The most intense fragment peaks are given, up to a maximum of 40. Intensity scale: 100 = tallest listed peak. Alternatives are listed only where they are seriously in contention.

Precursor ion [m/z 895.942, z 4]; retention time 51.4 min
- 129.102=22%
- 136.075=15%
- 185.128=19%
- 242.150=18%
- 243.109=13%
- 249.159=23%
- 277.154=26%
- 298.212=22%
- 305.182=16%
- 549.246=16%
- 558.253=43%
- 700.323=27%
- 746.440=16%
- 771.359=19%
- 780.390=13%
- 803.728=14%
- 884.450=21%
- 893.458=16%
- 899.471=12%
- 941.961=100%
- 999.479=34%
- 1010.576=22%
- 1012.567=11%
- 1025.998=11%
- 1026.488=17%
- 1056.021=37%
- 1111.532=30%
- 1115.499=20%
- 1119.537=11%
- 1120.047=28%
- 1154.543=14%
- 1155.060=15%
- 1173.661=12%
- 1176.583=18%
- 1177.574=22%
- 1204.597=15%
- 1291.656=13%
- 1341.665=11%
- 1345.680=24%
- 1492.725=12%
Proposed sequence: NQKDDVAQTDLLQIDPNFGSKEDFDSLLQSAK at M+1 (90%)
Molecular formula: C154H243N41O57
Monoisotopic mass: 3578.7377 Da
Explained intensity: 55%
Taxon: Homo sapiens
Assigned peaks: 305.182 y3, 746.440 y7, 941.961 y17^2, 999.479 y18^2, 1056.021 y19^2, 1120.047 y20^2, 1176.583 y21^2, 243.109 b2, 700.323 b6, 771.359 b7, 1115.499 b10, 558.253 b10^2, 1341.665 b12, 129.102 y1-18, 1111.532 y20-17^2, 549.246 b10-18^2, 242.150 int. LQ

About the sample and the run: The sample originates from Homo sapiens. Enzyme used for proteolysis: trypsin. Fragmentation = HCD.